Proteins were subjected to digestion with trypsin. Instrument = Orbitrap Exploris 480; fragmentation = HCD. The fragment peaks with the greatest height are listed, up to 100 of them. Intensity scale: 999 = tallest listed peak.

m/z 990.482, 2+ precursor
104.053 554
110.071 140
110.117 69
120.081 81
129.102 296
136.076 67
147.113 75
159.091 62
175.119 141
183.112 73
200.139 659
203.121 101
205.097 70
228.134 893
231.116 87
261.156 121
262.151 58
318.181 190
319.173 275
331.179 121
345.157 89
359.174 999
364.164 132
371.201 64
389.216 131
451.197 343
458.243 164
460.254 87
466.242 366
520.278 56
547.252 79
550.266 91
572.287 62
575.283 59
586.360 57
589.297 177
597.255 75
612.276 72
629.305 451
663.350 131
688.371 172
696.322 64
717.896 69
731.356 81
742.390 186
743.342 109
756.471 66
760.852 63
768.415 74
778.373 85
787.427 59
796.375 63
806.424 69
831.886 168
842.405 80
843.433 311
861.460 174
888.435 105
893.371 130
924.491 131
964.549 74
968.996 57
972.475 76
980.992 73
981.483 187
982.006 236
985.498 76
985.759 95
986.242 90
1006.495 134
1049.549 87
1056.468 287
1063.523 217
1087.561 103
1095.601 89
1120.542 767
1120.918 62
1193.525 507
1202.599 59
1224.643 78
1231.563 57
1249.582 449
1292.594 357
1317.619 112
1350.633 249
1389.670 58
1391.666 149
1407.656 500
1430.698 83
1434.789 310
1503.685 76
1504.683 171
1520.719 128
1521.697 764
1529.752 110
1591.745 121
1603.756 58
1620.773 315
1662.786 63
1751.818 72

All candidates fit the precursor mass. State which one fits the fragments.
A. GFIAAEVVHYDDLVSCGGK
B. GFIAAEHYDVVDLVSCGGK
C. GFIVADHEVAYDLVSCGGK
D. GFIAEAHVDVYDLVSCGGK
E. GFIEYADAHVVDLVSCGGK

Candidate A: GFIAAEVVHYDDLVSCGGK.

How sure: 99%
Peak labels: imm. H = 110.07, imm. F = 120.08, y1-H2O = 129.10, imm. Y = 136.08, y1 = 147.11, b2 = 205.10, y3 = 261.16, b3 = 318.18, y4 = 364.16, b4 = 389.22, y5 = 451.20, b5 = 460.25, y6 = 550.27, b6 = 589.30, y7 = 663.35, b7 = 688.37, y14^2+ = 760.85, y8 = 778.37, b8 = 787.43, y15^2+ = 796.38, y16^2+ = 831.89, y17^2+ = 888.44, b9 = 924.49, p-H2O^2+ = 981.48, y10 = 1056.47, b10 = 1087.56, y11 = 1193.53, b11 = 1202.60, y12 = 1292.59, b12 = 1317.62, y13 = 1391.67, b13 = 1430.70, y14-NH3 = 1503.69, y14 = 1520.72, b14 = 1529.75, y15 = 1591.75, y16 = 1662.79
Probable second peptide in the scan: NLMVNGTEGGYTLYFGSR, 2+, precursor 989.97. Ions: y1 = 175.12, b2 = 228.13, y2 = 262.15, y3 = 319.17, b3 = 359.17, b4 = 458.24, y4 = 466.24, b5 = 572.29, b6 = 629.31, y6 = 742.39, y7 = 843.43, y8 = 1006.50, y9 = 1063.52, y10 = 1120.54, y11 = 1249.58, b13 = 1350.63, y13 = 1407.66, y14 = 1521.70, y15 = 1620.77